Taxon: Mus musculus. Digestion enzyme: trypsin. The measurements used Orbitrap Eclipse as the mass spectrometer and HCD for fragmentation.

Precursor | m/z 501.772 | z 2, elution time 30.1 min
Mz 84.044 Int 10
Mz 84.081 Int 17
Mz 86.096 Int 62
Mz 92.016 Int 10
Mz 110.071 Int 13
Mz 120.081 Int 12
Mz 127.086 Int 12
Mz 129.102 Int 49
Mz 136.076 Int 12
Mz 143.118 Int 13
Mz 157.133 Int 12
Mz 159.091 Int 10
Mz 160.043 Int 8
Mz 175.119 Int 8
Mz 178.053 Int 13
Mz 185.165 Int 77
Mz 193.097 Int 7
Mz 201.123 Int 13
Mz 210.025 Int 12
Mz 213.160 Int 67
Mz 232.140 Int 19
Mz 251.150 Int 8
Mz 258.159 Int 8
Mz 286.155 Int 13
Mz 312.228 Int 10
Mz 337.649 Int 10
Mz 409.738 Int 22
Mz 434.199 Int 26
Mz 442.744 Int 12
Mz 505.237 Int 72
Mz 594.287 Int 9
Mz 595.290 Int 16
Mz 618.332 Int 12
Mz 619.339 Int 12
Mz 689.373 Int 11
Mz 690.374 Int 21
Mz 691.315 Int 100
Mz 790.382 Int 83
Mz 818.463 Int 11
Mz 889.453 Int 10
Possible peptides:
* LVVWASD[+57.0215]R (fair, 70%)
* anything else (speculative, 30%)
Neutral mass: 1001.529 Da
Fragment ions: 175.119 (y1); 434.199 (y3); 505.237 (y4); 691.315 (y5); 790.382 (y6); 889.453 (y7); 213.160 (b2); 312.228 (b3); 337.649 (y5-NH3++); 185.165 (a2); 258.159 (int VW-CO); 286.155 (int VW); 86.096 (L/I immonium); 159.091 (W immonium)